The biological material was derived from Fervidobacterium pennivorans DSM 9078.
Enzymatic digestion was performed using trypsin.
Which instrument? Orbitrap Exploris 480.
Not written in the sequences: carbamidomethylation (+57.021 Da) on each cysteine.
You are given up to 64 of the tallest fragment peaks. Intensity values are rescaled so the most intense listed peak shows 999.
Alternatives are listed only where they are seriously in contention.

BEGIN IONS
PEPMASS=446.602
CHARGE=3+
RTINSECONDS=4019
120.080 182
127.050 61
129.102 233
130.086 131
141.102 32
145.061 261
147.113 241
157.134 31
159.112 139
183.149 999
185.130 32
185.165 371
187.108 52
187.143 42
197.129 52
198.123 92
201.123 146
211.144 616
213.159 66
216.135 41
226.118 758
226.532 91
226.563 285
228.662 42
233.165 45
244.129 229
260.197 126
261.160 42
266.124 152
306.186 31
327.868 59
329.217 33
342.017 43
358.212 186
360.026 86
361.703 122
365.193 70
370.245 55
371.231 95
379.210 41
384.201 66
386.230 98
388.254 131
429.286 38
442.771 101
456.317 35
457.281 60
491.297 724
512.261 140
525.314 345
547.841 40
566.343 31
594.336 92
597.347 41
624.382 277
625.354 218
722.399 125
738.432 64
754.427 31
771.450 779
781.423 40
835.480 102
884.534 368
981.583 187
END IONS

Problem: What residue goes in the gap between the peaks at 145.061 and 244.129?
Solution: The spacing comes out at 99.068. That corresponds to valine (V), residue mass 99.068.

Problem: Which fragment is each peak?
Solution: 120.080 -> imm F, 127.050 -> b2-18, 129.102 -> y1-18, 130.086 -> y1-17, 145.061 -> b2, 147.113 -> y1, 159.112 -> internal SV-28, 183.149 -> internal IP-28, 185.165 -> internal VI-28, 187.108 -> internal SV, 211.144 -> internal IP, 213.159 -> internal VI, 216.135 -> a3, 226.118 -> b3-18, 233.165 -> internal LF-28, 244.129 -> b3, 260.197 -> y2, 261.160 -> internal LF, 266.124 -> internal HQ, 358.212 -> internal PLF, 365.193 -> internal VHQ, 370.245 -> y3-18, 371.231 -> y3-17, 379.210 -> internal HQI, 384.201 -> internal FVH, 386.230 -> y6^2, 388.254 -> y3, 442.771 -> y7^2, 457.281 -> internal PLFV, 491.297 -> y8^2, 512.261 -> internal FVHQ, 525.314 -> y4, 547.841 -> y9^2, 594.336 -> internal PLFVH, 624.382 -> y5, 722.399 -> internal PLFVHQ, 754.427 -> y6-17, 771.450 -> y6, 884.534 -> y7, 981.583 -> y8

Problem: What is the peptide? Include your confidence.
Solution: GSVIPLFVHQIK
Assignment confidence: 99%

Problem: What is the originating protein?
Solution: UDP-glucose 4-epimerase (Ferpe_0104, H9U9S3), residues 174 to 185.